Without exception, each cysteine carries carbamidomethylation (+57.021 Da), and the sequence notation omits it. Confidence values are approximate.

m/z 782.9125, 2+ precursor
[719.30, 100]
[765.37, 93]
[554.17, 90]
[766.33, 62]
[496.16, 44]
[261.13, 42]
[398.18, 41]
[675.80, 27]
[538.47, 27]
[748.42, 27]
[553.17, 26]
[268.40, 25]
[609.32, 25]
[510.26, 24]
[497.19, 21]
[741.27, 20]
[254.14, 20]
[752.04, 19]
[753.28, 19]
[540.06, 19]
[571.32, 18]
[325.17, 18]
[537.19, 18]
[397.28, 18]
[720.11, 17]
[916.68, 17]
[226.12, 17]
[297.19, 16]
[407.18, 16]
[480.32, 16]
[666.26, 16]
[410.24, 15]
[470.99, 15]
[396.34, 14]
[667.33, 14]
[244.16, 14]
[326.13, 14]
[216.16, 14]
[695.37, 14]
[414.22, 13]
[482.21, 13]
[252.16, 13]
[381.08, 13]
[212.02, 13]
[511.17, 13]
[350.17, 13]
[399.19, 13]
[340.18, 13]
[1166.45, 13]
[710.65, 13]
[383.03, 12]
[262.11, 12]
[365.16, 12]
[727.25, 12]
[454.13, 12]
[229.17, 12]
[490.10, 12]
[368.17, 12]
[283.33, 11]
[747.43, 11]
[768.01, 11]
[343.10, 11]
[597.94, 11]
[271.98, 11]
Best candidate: KSPSSYYGAIIHNK (probable)
Error: +3.8 ppm; Explained intensity: 18%; Cleavages seen: 5 of 13; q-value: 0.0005; Protein's organism: Bacillus subtilis; Precursor neutral mass: 1563.810 Da; Order not shown by the fragments: P3-G8, A9-I11, N13-K14
Matched peaks:
[719.30, 100] y13++
[765.37, 93] unknown
[554.17, 90] unknown
[766.33, 62] unknown
[496.16, 44] unknown
[261.13, 42] y2
[398.18, 41] y3
[675.80, 27] unknown
[538.47, 27] unknown
[748.42, 27] unknown
[553.17, 26] unknown
[268.40, 25] unknown
[609.32, 25] unknown
[510.26, 24] unknown
[497.19, 21] unknown
[741.27, 20] unknown
[254.14, 20] unknown
[752.04, 19] unknown
[753.28, 19] unknown
[540.06, 19] unknown
[571.32, 18] unknown
[325.17, 18] unknown
[537.19, 18] unknown
[397.28, 18] unknown
[720.11, 17] unknown
[916.68, 17] unknown
[226.12, 17] unknown
[297.19, 16] unknown
[407.18, 16] unknown
[480.32, 16] unknown
[666.26, 16] unknown
[410.24, 15] unknown
[470.99, 15] unknown
[396.34, 14] unknown
[667.33, 14] unknown
[244.16, 14] unknown
[326.13, 14] unknown
[216.16, 14] b2
[695.37, 14] y6
[414.22, 13] unknown
[482.21, 13] unknown
[252.16, 13] unknown
[381.08, 13] y3-NH3
[212.02, 13] unknown
[511.17, 13] unknown
[350.17, 13] unknown
[399.19, 13] y3 isotope
[340.18, 13] unknown
[1166.45, 13] unknown
[710.65, 13] unknown
[383.03, 12] b4-NH3
[262.11, 12] unknown
[365.16, 12] unknown
[727.25, 12] unknown
[454.13, 12] unknown
[229.17, 12] unknown
[490.10, 12] unknown
[368.17, 12] unknown
[283.33, 11] unknown
[747.43, 11] unknown
[768.01, 11] unknown
[343.10, 11] unknown
[597.94, 11] unknown
[271.98, 11] unknown

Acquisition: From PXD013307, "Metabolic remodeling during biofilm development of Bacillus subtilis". Organism(s): Bacillus subtilis subsp. subtilis NCIB 3610 = ATCC 6051 = DSM 10. Recorded for this sample: strain: NCIB 3610; material: pellicle biofilm cells; time: 32 h. Protease used: trypsin. The peptide ions were fragmented by HCD. Fragment masses are of low resolution, good to about 0.5 m/z.